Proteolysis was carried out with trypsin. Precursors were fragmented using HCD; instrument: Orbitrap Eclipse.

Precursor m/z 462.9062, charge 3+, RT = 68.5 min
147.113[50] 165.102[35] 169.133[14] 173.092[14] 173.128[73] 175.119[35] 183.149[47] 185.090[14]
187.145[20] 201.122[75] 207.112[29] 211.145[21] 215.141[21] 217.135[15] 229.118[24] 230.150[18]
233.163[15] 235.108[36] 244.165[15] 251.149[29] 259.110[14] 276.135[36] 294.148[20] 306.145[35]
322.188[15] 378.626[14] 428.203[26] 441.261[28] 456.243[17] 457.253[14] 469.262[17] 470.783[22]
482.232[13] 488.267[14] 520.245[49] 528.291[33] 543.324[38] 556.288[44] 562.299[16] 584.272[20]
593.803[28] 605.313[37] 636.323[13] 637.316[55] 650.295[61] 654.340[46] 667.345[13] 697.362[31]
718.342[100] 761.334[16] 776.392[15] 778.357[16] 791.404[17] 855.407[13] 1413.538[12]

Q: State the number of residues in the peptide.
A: Number of residues: 12.

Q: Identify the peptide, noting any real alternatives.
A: LSFALHPTPEM[Oxidation]K (99%)

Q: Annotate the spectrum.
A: 147.11 is y1, 173.13 is a2, 201.12 is b2, 230.15 is y2-CH4SO, 294.15 is y2, 306.15 is internal-SFA, 322.19 is internal-ALH, 428.20 is y7²⁺, 456.24 is y4-CH4SO, 520.25 is y4, 593.80 is y10²⁺, 605.31 is y11-CH4SO²⁺, 637.32 is y11²⁺, 718.34 is y6, 791.40 is y7-CH4SO, 855.41 is y7

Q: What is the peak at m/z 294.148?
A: That's y2 at m/z 294.148, in other words the last 2 residues (MK), charge 1+.

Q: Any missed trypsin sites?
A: No missed cleavages.